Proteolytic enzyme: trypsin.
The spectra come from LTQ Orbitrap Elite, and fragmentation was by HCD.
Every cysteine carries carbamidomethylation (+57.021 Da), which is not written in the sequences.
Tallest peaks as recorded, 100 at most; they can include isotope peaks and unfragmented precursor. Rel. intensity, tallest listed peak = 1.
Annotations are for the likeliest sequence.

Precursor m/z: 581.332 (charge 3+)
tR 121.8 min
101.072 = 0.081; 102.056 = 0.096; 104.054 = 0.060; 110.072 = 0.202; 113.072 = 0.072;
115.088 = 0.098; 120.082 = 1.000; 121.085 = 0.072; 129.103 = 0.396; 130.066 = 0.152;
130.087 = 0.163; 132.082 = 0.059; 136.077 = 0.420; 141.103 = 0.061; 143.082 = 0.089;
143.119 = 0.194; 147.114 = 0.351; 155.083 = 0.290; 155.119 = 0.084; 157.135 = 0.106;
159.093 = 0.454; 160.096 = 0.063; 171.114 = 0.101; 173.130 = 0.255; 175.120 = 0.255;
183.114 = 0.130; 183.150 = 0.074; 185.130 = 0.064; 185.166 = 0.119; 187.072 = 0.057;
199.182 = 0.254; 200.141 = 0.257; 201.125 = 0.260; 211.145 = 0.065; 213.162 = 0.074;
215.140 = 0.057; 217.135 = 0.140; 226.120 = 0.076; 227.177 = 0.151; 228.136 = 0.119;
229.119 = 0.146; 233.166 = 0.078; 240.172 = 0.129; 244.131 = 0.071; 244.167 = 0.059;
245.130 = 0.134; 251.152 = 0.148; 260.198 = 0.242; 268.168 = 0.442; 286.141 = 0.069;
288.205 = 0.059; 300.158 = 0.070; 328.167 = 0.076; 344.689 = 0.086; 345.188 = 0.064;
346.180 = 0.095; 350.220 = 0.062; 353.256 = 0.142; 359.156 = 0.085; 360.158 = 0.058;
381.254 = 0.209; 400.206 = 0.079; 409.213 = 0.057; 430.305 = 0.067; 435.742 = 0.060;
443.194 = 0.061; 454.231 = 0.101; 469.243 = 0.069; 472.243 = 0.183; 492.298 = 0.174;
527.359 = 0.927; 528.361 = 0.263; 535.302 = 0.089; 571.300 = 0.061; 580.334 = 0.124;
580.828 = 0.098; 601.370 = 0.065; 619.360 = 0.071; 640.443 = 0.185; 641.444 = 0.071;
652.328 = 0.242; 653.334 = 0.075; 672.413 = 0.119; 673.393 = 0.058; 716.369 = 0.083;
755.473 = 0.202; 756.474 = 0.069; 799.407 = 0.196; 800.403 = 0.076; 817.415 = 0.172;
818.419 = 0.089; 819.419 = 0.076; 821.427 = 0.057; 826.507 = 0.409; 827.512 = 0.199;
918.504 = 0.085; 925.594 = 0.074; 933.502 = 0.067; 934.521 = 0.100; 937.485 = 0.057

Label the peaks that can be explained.
  147.114 y1 +K
  260.198 y2 +I
  430.305 y4 +GI
  527.359 y5 +P
  640.443 y6 +I
  755.473 y7 +D
  826.507 y8 +A
  229.119 b2 +ID
  472.243 b4 +KD
  716.369 b6 +PF
  817.415 b7 +T
  409.213 b7++
  129.103 y1-H2O
  130.087 y1-NH3
  454.231 b4-H2O
  799.407 b7-H2O
  400.206 b7-H2O++
  201.125 a2
  268.168 internal-IPG
  286.141 internal-VAD
  300.158 internal-ADI
  328.167 internal-PFT-H2O
  346.180 internal-PFT
  359.156 internal-DKD
  360.158 internal-DPF
  381.254 internal-IPGI
  120.082 immonium F
  121.085 immonium F isotope
  528.361 y5 isotope
  641.444 y6 isotope
  756.474 y7 isotope
  818.419 b7 isotope
  819.419 b7 2nd isotope
  827.512 y8 isotope

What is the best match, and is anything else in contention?
1. IDKDPFTVADIPGIIK	0.99

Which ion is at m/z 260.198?
For m/z 260.198, the assignment is y2: the last 2 residues (IK), charge 1+.

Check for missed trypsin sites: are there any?
n = 1; after K3.

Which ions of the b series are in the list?
b2, b4, b6 and b7.